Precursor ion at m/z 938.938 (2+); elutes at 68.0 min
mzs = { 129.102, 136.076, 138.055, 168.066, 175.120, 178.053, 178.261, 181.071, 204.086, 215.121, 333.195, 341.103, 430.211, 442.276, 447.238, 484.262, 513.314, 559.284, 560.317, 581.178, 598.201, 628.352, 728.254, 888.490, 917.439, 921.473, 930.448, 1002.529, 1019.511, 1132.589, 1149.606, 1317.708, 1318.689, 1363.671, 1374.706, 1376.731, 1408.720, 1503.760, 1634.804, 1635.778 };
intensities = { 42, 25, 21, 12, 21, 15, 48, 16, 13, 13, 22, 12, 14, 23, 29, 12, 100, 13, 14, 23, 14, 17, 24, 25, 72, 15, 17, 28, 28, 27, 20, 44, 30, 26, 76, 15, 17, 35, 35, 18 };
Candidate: (+43.01)-HC(+57.02)QEFLGSSEVINWK 85%
Theoretical neutral mass: 1875.8574 Da
Explained intensity: 26%
Backbone bonds with an ion: 9 of 14
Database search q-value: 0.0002
Source protein: Glycine N-acyltransferase-like protein Keg1 (Keg1, Q9DCY0)
Species: Mus musculus
Order not fixed by the main ion series: G7-V11, W14-K15
Peak annotations:
| m/z | ion |
|---|---|
| 333.20 | y2 |
| 447.24 | y3 |
| 560.32 | y4 |
| 1019.51 | y9 |
| 1132.59 | y10 |
| 1408.72 | y12 |
| 181.07 | b1 |
| 341.10 | b2 |
| 598.20 | b4 |
| 129.10 | y1-H2O |
| 430.21 | y3-NH3 |
| 581.18 | b4-NH3 |
| 728.25 | b5-NH3 |

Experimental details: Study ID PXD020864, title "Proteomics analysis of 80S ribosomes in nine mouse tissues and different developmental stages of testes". The origin of the sample is Mus musculus. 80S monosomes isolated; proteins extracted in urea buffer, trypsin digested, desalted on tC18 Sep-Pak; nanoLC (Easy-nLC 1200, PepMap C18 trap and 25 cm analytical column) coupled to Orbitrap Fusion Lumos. Sample details: material: kidney; time: adult; extract: 80S ribosome (monosome) proteins. Peptides were produced with trypsin as the protease. MS instrument: Orbitrap Fusion Lumos | fragmentation: HCD.